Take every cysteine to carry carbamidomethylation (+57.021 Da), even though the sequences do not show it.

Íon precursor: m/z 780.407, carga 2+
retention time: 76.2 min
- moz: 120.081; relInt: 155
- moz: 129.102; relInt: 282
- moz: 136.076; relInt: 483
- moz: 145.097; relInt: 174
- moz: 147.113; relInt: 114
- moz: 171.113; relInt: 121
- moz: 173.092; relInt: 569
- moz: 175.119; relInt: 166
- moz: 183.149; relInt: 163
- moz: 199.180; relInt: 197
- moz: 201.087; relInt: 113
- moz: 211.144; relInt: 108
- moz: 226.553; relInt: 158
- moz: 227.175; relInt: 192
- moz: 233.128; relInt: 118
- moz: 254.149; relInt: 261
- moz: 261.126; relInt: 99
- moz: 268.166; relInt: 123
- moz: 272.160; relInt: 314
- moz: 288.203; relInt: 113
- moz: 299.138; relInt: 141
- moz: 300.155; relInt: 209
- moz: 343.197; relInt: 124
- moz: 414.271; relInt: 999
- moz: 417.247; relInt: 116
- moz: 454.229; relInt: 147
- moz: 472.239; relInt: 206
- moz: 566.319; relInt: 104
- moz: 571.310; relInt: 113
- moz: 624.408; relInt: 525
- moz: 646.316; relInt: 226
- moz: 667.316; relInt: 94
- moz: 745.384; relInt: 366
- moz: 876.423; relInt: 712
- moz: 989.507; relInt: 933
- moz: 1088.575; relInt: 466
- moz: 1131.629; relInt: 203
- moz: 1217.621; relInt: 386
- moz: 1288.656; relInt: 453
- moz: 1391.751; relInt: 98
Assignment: TAVAEVLMVNDEIR
Confidence in the match: confident, 99%
Mods: none; Share of listed intensity explained: 59%; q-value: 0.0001; Protein match: Type II secretory pathway, ATPase PulE/Tfp pilus assembly pathway, ATPase PilB (Ferpe_0377, H9UAH4); Taxon: Fervidobacterium pennivorans; Neutral mass: 1558.799 Da
Peak identities: 145.097 = a2 | 171.113 = internal-AV | 173.092 = b2 | 175.119 = y1 | 201.087 = internal-AE | 254.149 = b3-18 | 272.160 = b3 | 288.203 = y2 | 300.155 = internal-VAE | 343.197 = b4 | 417.247 = y3 | 454.229 = b5-18 | 472.239 = b5 | 571.310 = b6 | 646.316 = y5 | 745.384 = y6 | 876.423 = y7 | 989.507 = y8 | 1088.575 = y9 | 1217.621 = y10 | 1288.656 = y11

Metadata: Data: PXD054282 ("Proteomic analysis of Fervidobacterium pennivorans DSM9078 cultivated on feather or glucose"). Sampled organism(s): Fervidobacterium pennivorans DSM 9078. Recorded for this sample: strain: DSM 9078; genome: CP003260. The digestion used trypsin. Mass spectrometer: Orbitrap Exploris 480.